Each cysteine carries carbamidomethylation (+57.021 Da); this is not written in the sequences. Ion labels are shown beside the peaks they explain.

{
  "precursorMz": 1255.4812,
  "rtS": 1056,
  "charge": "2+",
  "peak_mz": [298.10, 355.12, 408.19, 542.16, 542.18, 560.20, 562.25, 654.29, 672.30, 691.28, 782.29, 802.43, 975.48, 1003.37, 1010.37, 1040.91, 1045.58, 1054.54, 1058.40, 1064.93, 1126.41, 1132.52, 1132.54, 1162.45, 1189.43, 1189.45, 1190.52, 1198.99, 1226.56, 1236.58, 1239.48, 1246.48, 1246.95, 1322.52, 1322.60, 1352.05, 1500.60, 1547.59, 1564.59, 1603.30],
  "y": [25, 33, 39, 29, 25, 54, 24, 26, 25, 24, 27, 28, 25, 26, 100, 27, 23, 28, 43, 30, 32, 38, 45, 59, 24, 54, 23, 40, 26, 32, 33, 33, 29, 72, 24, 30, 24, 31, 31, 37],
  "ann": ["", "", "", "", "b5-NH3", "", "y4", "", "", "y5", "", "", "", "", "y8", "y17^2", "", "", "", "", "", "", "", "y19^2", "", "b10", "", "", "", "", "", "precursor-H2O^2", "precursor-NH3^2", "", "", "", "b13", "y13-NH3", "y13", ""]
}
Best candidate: DANEELNCQDPDVGDM[Oxidation]EEEER
Match probability: 90%
Modifications: oxidation on M16
Chemical formula: C96H148N28O47S2
Theoretical neutral mass: 2508.9493 Da
Mass error: -0.6 ppm
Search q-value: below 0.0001
From protein: Leucine-rich repeat flightless-interacting protein 1 (Lrrfip1, Q3UZ39)
Precursor neutral mass: 2508.948 Da
Order not shown by the fragments: D1-A2, N3-E4, E5-C8, Q9-D10, P11-V13, G14-M16, E18-R21

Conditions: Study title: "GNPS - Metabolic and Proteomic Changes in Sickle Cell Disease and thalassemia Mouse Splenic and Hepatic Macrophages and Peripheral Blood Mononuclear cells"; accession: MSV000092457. Source species: Mus musculus. Experimental condition: material: spleen macrophages; health: beta-thalassemia; genotype: Hbbth3/+ (heterozygous beta1/beta2 globin deletion). Digestion: trypsin. Spectrometer: timsTOF Pro 2.